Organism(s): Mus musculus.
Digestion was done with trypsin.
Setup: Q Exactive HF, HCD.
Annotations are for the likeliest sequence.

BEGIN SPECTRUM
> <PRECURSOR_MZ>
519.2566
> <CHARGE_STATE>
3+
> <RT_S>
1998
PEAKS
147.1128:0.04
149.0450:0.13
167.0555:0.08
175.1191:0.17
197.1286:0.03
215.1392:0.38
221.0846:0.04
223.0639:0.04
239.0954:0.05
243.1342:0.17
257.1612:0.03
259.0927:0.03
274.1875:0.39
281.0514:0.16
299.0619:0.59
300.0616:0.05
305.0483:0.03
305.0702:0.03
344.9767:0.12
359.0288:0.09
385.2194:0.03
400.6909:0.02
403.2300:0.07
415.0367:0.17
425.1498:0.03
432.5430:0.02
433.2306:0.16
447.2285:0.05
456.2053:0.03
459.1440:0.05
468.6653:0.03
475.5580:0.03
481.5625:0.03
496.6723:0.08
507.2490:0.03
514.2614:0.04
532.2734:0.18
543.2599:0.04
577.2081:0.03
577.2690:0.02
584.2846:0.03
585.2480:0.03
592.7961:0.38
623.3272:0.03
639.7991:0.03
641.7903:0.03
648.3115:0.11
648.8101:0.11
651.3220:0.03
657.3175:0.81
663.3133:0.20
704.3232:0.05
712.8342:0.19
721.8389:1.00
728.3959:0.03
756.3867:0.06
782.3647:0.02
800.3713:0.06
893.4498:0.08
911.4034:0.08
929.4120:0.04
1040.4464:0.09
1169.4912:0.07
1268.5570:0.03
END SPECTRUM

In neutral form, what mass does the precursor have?
1554.748 Da, the result of (m/z minus 1.00728) times 3.

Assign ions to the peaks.
y1 at 175.1191 | a2 at 215.1392 | b2 at 243.1342 | y2-NH3 at 257.1612 | internal EE at 259.0927 | y2 at 274.1875 | y3-H2O at 385.2194 | y6²⁺ at 400.6909 | y3 at 403.2300 | b7²⁺ at 447.2285 | y7-H2O²⁺ at 456.2053 | y11³⁺ at 481.5625 | y4-H2O at 514.2614 | y4 at 532.2734 | y8²⁺ at 543.2599 | b9²⁺ at 577.2690 | y9-NH3²⁺ at 584.2846 | y9²⁺ at 592.7961 | b10²⁺ at 641.7903 | y10-H2O²⁺ at 648.3115 | y10-NH3²⁺ at 648.8101 | y10²⁺ at 657.3175 | y5 at 663.3133 | y11-H2O²⁺ at 712.8342 | y11²⁺ at 721.8389 | a6 at 728.3959 | b6 at 756.3867 | y6-H2O at 782.3647 | y6 at 800.3713 | b7 at 893.4498 | y7-H2O at 911.4034 | y7 at 929.4120

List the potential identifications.
LEEVREHMEEVR, probability 0.99